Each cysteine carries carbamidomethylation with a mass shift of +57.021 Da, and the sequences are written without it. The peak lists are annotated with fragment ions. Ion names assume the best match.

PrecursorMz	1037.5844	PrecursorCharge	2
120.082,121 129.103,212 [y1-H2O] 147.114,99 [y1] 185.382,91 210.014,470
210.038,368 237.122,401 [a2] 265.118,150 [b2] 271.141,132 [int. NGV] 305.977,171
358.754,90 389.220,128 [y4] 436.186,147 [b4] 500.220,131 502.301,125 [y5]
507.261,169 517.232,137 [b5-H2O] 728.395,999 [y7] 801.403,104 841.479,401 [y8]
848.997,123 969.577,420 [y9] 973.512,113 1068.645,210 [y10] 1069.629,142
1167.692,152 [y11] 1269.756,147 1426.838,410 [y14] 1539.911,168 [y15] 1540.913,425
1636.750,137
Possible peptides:
#1 TYNGVLGTTVVKLPELNAGK: 0.99
Modifications: none | Chemical formula: C93H156N24O29 | Share of listed intensity explained: 60% | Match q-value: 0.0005 | From protein: Coenzyme A disulfide reductase (CoA-disulfide reductase) (CoADR) (CD630_17970, Q187A7) | Species: Clostridioides difficile | Measured neutral mass: 2073.154 Da | Residues the ladder does not order: T1-Y2, N3-G4, G7-T9, P14-E15, N17-G19

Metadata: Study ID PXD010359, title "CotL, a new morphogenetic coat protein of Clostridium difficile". Taxonomy: Clostridioides difficile 630. Recorded for this sample: strain: 630; material: spores; extract: total spore proteins, urea 8 M. The proteins underwent trypsin digestion. Peptides were fragmented with HCD and the spectra were recorded on Q Exactive HF.